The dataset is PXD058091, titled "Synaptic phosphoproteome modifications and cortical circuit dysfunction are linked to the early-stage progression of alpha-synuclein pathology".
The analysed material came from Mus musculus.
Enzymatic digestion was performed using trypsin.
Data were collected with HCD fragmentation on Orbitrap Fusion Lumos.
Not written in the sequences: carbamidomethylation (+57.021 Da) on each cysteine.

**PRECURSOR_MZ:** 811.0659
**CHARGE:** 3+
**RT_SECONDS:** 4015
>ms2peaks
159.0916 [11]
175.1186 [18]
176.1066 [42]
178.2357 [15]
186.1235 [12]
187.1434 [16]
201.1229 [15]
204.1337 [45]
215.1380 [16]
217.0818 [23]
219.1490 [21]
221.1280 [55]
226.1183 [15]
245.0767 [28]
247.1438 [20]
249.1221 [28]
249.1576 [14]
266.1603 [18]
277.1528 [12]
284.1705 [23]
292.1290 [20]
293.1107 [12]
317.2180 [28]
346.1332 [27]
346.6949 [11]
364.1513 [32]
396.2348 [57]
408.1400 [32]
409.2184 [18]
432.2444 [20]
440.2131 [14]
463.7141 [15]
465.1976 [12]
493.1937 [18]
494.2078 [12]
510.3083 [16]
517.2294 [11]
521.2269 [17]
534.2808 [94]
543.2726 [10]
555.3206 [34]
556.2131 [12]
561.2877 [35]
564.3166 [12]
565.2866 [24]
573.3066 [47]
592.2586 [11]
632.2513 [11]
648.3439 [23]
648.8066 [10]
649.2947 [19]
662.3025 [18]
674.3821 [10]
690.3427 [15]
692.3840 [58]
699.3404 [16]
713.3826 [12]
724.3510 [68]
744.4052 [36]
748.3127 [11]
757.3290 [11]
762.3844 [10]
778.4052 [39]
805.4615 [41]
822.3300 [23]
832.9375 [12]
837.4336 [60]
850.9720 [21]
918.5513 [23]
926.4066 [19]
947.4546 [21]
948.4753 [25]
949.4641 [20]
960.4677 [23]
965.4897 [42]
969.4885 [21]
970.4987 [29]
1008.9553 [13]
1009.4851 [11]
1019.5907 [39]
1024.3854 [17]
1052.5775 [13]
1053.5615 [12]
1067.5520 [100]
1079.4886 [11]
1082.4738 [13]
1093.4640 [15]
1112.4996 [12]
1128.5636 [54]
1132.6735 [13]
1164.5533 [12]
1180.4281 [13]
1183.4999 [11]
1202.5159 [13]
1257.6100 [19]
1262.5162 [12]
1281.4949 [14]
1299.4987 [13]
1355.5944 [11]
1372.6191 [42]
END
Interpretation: RGLS[+79.9663]PACSDSSTLTLIHSALHK
Certainty: 99%
Calculated monoisotopic mass: 2430.1727 Da
Intensity explained: 32%
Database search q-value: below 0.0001
Protein: Rootletin (Crocc, Q8CJ40)
Protein's organism: Mus musculus
Neutral mass: 2430.176 Da
Residues whose order the peaks leave open: R1-S4, P5-A6, S8-D9, S11-T12, S18-L20, H21-K22
Annotated peaks:
247.14  b5-H3PO4++
266.16  y2-H2O
284.17  y2
346.69  y6++
396.23  b4-H3PO4
409.22  int(IHSA)
463.71  b9-H3PO4++
494.21  b4
510.31  y9++
555.32  y5
556.21  b10++
564.32  b6-H3PO4
662.30  b6
674.38  y6-H2O
692.38  y6
724.35  b7-H3PO4
748.31  b14-H2O++
757.33  b14++
778.41  precursor-H3PO4+++
805.46  y7
822.33  b7
918.55  y8
926.41  b9-H3PO4
960.47  y18-H2O++
969.49  y18++
1008.96  b19-H2O++
1019.59  y9
1024.39  b9
1132.67  y10
1180.43  b11-H2O
1281.49  b12-H2O
1299.50  b12
Probable co-eluting peptide: FTDEYQLYEDIGK (2+, m/z 810.88): y2 204.13, b2 249.12, y3 317.22, b3 364.15, y4 432.24, b4 493.19, y5 561.29, y7 837.43, y8 965.49, y11 1372.62